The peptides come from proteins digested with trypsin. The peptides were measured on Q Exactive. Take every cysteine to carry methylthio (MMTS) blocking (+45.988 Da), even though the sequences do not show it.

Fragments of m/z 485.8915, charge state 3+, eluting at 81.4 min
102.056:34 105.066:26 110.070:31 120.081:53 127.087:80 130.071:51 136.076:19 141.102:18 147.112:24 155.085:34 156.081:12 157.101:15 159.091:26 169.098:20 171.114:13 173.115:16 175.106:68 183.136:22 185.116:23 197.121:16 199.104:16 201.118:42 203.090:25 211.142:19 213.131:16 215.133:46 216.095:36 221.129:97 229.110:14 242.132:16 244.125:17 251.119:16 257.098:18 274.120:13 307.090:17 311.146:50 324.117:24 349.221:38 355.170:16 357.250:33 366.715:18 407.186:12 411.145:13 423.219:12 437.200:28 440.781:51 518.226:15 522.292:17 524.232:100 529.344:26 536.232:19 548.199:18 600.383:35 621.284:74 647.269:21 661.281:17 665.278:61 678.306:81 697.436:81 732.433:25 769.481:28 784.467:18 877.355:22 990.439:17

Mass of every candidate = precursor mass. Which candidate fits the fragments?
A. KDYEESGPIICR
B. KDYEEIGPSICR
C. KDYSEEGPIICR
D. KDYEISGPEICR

Choice B (KDYEEIGPSICR). Matched b and y ions by option: 6 for A, 8 for B, 4 for C and 5 for D.

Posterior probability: 0.99
Peaks accounted for: 102.056 [imm(E)], 136.076 [imm(Y)], 307.090 [y2-NH3], 311.146 [y5 2+], 324.117 [y2], 437.200 [y3], 518.226 [b4-H2O], 524.232 [y4], 536.232 [b4], 621.284 [y5], 647.269 [b5-H2O], 661.281 [y6-NH3], 665.278 [b5], 678.306 [y6]